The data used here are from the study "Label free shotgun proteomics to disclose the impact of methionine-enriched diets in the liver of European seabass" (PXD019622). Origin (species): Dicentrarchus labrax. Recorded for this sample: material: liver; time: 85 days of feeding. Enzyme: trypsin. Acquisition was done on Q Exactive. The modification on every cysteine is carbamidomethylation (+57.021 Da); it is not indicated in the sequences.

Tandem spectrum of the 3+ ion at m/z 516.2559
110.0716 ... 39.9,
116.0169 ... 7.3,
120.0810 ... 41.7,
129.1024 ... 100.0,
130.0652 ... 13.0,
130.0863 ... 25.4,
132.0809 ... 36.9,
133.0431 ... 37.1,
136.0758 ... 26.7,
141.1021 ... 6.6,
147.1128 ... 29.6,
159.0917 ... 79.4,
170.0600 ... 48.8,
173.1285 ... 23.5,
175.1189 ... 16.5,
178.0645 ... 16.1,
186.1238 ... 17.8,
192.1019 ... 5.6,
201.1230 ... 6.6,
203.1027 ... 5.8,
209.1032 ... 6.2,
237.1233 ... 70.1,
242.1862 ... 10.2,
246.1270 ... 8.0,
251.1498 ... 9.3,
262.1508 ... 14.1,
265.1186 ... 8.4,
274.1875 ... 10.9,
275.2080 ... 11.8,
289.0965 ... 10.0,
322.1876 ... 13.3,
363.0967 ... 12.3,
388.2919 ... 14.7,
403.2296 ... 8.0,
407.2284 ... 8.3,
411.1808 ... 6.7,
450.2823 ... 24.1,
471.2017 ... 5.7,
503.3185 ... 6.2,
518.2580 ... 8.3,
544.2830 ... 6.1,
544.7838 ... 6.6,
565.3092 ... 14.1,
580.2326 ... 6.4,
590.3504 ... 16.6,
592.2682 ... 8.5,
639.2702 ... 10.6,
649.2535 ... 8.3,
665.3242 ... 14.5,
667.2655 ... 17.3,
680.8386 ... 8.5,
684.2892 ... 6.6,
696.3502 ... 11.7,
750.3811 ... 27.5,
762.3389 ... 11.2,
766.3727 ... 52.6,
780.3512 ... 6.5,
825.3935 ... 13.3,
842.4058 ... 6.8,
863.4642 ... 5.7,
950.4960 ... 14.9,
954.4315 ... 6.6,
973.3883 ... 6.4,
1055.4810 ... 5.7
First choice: WCLHSICSDLKK 0.99
Formula: C67H107N19O19S2; Share of listed intensity explained: 40%; Bonds covered: 10 of 11; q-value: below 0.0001; Protein's organism: Dicentrarchus labrax
Interpreted peaks: imm(H) 110.07; y1-H2O 129.10; y1-NH3 130.09; imm(C(cam)) 133.04; y1 147.11; imm(W) 159.09; y2 275.21; CSD internal 363.10; y3 388.29; CLH internal 411.18; y4 503.32; y9²⁺ 544.28; y9²⁺ iso1 544.78; b9²⁺ 580.23; y5 590.35; y11²⁺ 680.84; b5 684.29; y6 750.38; y7 863.46; y8 950.50